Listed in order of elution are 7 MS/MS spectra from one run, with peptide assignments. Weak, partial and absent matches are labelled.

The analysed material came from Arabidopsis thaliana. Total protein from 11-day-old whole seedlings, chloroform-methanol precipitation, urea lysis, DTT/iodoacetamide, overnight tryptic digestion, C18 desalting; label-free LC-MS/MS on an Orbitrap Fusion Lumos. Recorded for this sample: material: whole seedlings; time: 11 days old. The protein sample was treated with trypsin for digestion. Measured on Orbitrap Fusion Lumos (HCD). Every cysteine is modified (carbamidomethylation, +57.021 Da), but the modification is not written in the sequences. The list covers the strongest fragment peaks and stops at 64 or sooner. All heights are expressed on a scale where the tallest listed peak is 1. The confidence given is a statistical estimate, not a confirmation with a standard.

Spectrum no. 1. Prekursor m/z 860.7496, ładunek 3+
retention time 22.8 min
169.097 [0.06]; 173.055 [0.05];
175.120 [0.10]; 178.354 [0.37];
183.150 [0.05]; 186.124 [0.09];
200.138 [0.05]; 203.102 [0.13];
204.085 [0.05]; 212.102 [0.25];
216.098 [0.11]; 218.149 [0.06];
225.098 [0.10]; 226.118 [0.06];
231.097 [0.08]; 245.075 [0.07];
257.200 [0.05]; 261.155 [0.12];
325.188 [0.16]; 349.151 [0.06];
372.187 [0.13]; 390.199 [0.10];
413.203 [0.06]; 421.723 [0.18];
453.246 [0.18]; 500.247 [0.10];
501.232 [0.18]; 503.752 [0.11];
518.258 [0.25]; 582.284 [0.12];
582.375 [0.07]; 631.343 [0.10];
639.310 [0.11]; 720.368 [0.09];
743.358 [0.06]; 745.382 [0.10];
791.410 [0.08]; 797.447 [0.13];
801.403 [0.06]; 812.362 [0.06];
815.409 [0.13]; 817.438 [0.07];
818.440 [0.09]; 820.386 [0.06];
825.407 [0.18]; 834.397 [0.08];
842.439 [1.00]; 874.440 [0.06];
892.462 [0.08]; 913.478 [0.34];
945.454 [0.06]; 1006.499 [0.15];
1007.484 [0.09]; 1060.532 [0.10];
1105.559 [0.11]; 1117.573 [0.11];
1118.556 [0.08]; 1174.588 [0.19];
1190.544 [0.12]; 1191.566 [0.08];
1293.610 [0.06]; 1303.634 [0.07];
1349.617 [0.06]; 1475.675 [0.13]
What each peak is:
| m/z | ion |
|---|---|
| 261.155 | y2 +NK |
| 390.199 | y3 +E |
| 518.258 | y4 +Q |
| 631.343 | y5 +I |
| 745.382 | y6 +N |
| 842.439 | y7 +P |
| 421.723 | y7^2 |
| 913.478 | y8 +A |
| 1060.532 | y9 +F |
| 1117.573 | y10 +G |
| 1174.588 | y11 +G |
| 1303.634 | y12 +E |
| 1475.675 | y14 +GD |
| 257.200 | b2 +KK |
| 720.368 | b6 |
| 791.410 | b7 +A |
| 892.462 | b8 +T |
| 1006.499 | b9 +N |
| 503.752 | b9^2 |
| 1105.559 | b10 +V |
| 639.310 | b12^2 +GD |
| 834.397 | b16^2 |
| 372.187 | y3-H2O |
| 500.247 | y4-H2O |
| 501.232 | y4-NH3 |
| 825.407 | y7-NH3 |
| 413.203 | y7-NH3^2 |
| 874.440 | b8-H2O |
| 169.097 | int. AP |
| 173.055 | int. GD |
| 212.102 | int. PN |
| 216.098 | int. TN |
| 245.075 | int. DE |
| 325.188 | int. PNI |
| 349.151 | int. YGQ |
| 453.246 | int. PNIQ |
Possible sequences:
1) KKYGQDATNVGDEGGFAPNIQENK - very strong

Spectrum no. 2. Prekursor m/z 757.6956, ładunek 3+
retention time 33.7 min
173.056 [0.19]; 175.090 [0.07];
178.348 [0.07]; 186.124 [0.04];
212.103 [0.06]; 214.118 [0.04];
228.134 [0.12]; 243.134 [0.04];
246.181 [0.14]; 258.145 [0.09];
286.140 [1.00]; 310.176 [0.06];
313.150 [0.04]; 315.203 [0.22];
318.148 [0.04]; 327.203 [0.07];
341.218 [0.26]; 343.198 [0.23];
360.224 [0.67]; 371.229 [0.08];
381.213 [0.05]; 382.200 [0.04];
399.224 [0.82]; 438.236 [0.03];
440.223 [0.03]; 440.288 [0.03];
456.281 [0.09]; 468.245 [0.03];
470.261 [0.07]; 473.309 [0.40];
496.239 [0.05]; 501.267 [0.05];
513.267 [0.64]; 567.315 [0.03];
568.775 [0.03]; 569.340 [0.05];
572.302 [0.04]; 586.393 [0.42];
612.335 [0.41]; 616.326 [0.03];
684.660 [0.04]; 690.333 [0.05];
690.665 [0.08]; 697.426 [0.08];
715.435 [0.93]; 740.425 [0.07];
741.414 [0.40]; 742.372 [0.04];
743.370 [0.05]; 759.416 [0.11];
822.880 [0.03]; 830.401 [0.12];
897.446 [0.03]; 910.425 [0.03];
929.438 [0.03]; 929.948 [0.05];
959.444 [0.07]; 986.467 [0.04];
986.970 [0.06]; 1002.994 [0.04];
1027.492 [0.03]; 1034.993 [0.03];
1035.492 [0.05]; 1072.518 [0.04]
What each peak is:
| m/z | ion |
|---|---|
| 310.176 | y2 +YK |
| 381.213 | y3 +A |
| 438.236 | y4 +G |
| 910.425 | y9 |
| 929.438 | y17^2 |
| 986.467 | y18^2 +N |
| 1034.993 | y19^2 +P |
| 690.333 | y19^3 |
| 897.446 | y17-CH4SO^2 |
| 1002.994 | y19-CH4SO^2 |
| 175.090 | a2 |
| 690.665 | y19^3+i |
| 929.948 | y17^2+i |
| 986.970 | y18^2+i |
| 1035.492 | y19^2+i |
Possible sequences:
1) AMPNTLM[+15.9949]FRPADGNETAGAYK - strong

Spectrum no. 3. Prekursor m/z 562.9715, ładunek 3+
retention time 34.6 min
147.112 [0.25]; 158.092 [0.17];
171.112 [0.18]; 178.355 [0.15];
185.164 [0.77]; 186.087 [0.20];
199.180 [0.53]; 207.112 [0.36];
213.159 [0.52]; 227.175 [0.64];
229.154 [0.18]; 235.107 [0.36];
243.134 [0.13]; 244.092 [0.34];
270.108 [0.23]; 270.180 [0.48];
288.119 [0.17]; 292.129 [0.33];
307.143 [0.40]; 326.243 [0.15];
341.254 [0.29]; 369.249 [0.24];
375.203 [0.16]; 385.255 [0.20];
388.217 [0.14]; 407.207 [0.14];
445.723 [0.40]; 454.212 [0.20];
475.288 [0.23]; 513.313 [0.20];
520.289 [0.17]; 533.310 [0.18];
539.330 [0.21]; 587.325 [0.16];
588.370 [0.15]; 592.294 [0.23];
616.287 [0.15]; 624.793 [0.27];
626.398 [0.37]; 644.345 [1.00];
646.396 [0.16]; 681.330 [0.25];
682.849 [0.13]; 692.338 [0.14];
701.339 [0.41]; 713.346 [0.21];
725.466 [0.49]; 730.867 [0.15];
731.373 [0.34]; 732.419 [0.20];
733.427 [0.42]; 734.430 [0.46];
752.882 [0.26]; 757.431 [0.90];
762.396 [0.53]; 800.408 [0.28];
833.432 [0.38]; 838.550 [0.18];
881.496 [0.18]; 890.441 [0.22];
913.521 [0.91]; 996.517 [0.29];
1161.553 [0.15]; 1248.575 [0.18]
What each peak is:
| m/z | ion |
|---|---|
| 147.112 | y1 +K |
| 307.143 | y2 +C |
| 701.339 | y6 |
| 800.408 | y7 +V |
| 1248.575 | y12 |
| 624.793 | y12^2 |
| 681.330 | y13^2 +L |
| 730.867 | y14^2 +V |
| 227.175 | b2 +IL |
| 326.243 | b3 +V |
| 199.180 | a2 |
| 270.180 | int. VLG |
Possible sequences:
1) ILVLGGNGYVGSHICK - strong
Further peaks fit a co-eluting peptide: ASEIVLQPIR (2+), giving b3 288.119, y3 385.255, y4 513.313, y5 626.398, y6 725.466, y7 838.550

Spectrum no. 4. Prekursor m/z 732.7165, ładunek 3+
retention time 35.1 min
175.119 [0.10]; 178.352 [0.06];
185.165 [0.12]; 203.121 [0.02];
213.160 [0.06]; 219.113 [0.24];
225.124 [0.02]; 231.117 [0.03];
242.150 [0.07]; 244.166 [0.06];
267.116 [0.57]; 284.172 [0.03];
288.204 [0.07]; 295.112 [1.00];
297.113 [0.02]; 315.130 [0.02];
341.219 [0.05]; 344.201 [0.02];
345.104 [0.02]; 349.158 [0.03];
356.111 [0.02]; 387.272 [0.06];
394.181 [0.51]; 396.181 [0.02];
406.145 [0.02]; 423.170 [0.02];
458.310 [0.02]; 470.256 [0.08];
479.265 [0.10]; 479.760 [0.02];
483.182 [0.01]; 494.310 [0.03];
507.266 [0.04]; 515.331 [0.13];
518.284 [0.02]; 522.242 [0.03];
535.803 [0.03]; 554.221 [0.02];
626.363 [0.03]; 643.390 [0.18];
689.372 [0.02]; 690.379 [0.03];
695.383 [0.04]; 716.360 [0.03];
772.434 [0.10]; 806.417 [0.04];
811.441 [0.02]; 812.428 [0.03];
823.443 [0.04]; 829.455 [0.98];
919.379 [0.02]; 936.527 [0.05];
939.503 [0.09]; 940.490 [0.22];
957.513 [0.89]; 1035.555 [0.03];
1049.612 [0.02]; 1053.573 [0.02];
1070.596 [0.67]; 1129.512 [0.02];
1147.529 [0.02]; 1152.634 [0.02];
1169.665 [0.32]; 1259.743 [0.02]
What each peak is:
| m/z | ion |
|---|---|
| 284.172 | y2 +HK |
| 494.310 | y4 +PI |
| 695.383 | y6 +SN |
| 823.443 | y7 +Q |
| 936.527 | y8 +L |
| 1049.612 | y9 +L |
| 1259.743 | y11 +PL |
| 1147.529 | b10 |
| 806.417 | y7-NH3 |
| 356.111 | b3-H2O |
| 919.379 | b8-H2O |
| 1129.512 | b10-H2O |
Possible sequences:
1) EEDFSNKSPLLLQSNPIHK - strong
Further peaks fit a co-eluting peptide: YMVIQGEQGAVIR (2+), giving y1 175.119, y2 288.204, b2 295.112, y3 387.272, b3 394.181, y4 458.310, b4 507.266, y5 515.331, y6 643.390, y7 772.434, y8 829.455, y9 957.513, y10 1070.596, y11 1169.665

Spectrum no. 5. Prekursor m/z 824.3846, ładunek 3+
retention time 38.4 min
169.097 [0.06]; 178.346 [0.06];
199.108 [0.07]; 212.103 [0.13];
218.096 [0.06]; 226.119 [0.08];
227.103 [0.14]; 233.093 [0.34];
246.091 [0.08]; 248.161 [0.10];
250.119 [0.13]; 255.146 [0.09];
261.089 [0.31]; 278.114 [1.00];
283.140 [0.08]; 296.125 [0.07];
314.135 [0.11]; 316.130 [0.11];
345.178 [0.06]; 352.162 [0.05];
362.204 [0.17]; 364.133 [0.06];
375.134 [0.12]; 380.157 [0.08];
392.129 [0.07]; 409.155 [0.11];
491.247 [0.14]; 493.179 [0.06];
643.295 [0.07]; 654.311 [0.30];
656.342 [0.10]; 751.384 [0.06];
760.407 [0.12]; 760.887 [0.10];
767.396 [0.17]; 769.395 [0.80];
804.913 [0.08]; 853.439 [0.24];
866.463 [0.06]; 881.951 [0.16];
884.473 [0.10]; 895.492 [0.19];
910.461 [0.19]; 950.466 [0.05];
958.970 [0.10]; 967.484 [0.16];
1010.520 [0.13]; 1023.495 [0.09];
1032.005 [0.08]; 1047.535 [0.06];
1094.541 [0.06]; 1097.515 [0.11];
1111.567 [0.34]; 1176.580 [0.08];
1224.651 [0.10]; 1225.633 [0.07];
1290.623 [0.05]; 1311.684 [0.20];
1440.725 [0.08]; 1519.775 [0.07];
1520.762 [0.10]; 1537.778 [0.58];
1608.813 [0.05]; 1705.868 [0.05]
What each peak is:
| m/z | ion |
|---|---|
| 248.161 | y2 +TK |
| 362.204 | y3 +N |
| 491.247 | y4 +E |
| 654.311 | y5 +Y |
| 767.396 | y6 +I |
| 895.492 | y7 +K |
| 1010.520 | y8 +D |
| 1111.567 | y9 +T |
| 1224.651 | y10 +I |
| 1311.684 | y11 +S |
| 656.342 | y11^2 |
| 1440.725 | y12 +E |
| 1537.778 | y13 +P |
| 769.395 | y13^2 |
| 1608.813 | y14 +A |
| 804.913 | y14^2 |
| 1705.868 | y15 +P |
| 853.439 | y15^2 |
| 881.951 | y16^2 +G |
| 910.461 | y17^2 +G |
| 967.484 | y18^2 +N |
| 1032.005 | y19^2 +E |
| 1097.515 | y20^2 +M |
| 278.114 | b2 +YN |
| 409.155 | b3 +M |
| 345.178 | y3-NH3 |
| 1094.541 | y9-NH3 |
| 1519.775 | y13-H2O |
| 1520.762 | y13-NH3 |
| 760.887 | y13-NH3^2 |
| 958.970 | y18-NH3^2 |
| 1023.495 | y19-NH3^2 |
| 261.089 | b2-NH3 |
| 392.129 | b3-NH3 |
| 250.119 | a2 |
| 169.097 | int. PA |
| 199.108 | int. PE-CO |
| 212.103 | int. GGP |
| 218.096 | int. NM-CO |
| 226.119 | int. GPA |
| 227.103 | int. PE |
| 246.091 | int. NM |
| 283.140 | int. GGPA |
| 296.125 | int. PES-H2O |
| 314.135 | int. PES |
| 375.134 | int. NME |
| 643.295 | int. PESITD |
Possible sequences:
1) YNMENGGPAPESITDKIYENTK - very strong

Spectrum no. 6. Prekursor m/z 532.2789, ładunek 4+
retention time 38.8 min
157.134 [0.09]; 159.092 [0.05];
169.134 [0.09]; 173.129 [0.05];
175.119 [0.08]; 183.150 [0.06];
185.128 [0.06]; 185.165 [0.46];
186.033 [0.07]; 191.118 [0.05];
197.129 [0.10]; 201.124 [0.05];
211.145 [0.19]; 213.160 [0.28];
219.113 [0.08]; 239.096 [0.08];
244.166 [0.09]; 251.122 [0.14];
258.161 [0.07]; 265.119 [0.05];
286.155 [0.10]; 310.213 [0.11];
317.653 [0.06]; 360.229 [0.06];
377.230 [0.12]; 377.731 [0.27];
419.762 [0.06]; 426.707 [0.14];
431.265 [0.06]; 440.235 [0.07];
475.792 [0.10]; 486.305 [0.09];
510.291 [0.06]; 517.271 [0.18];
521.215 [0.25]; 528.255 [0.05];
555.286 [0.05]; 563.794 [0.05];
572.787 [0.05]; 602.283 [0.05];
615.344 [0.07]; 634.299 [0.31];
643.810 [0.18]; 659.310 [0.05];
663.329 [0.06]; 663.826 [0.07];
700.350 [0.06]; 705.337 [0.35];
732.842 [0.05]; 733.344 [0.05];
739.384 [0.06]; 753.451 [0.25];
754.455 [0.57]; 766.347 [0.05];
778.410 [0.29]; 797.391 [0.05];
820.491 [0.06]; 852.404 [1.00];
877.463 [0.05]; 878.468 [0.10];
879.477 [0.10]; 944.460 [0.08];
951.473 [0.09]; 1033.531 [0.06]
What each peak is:
| m/z | ion |
|---|---|
| 563.794 | y10^2 |
| 643.810 | y11^2 +C |
| 700.350 | y12^2 +I |
| 201.124 | b2 +IS |
| 555.286 | y10-NH3^2 |
| 173.129 | a2 |
| 244.166 | a3 |
Possible sequences:
1) ISAAEIAAICQEAGMHAVRK - weak

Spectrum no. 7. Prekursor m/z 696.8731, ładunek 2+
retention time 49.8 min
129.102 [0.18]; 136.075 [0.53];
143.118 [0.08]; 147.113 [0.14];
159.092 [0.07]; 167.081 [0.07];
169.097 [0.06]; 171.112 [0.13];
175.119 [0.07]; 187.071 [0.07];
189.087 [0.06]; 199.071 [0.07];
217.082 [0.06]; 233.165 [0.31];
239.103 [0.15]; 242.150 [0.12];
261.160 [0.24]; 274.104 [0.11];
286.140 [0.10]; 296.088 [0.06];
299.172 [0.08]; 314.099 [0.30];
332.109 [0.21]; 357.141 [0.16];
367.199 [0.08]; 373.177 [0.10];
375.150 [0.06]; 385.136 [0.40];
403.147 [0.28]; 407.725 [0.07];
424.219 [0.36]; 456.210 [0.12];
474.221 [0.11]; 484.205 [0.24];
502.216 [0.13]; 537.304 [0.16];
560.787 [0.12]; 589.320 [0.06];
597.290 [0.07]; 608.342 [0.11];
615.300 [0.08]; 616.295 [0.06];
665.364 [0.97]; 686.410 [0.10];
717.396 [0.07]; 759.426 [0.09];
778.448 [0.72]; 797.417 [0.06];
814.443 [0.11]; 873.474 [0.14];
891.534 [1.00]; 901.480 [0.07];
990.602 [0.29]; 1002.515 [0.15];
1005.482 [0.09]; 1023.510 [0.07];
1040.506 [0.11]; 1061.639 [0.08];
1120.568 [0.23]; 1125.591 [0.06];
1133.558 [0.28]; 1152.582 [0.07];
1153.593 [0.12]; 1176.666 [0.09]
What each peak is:
| m/z | ion |
|---|---|
| 147.113 | y1 +K |
| 367.199 | y3 +GY |
| 424.219 | y4 +G |
| 537.304 | y5 +I |
| 608.342 | y6 +A |
| 665.364 | y7 +G |
| 778.448 | y8 +L |
| 891.534 | y9 +L |
| 990.602 | y10 +V |
| 1061.639 | y11 +A |
| 1176.666 | y12 +D |
| 217.082 | b2 +ES |
| 332.109 | b3 +D |
| 403.147 | b4 +A |
| 502.216 | b5 +V |
| 615.300 | b6 +L |
| 129.102 | y1-H2O |
| 199.071 | b2-H2O |
| 314.099 | b3-H2O |
| 385.136 | b4-H2O |
| 484.205 | b5-H2O |
| 597.290 | b6-H2O |
| 189.087 | a2 |
| 375.150 | a4 |
| 474.221 | a5 |
| 143.118 | int. AV-CO |
| 171.112 | int. AV |
| 187.071 | int. DA |
| 242.150 | int. LGA |
| 274.104 | int. SDA |
| 286.140 | int. DAV |
| 299.172 | int. GAIG |
| 136.075 | imm Y |
Possible sequences:
1) ESDAVLLGAIGGYK - very strong
Further peaks fit a co-eluting peptide: LFMENGIEELAK (2+), giving b2 261.160, y5 589.320, y7 759.426, y8 873.474, y9 1002.515, y10 1133.558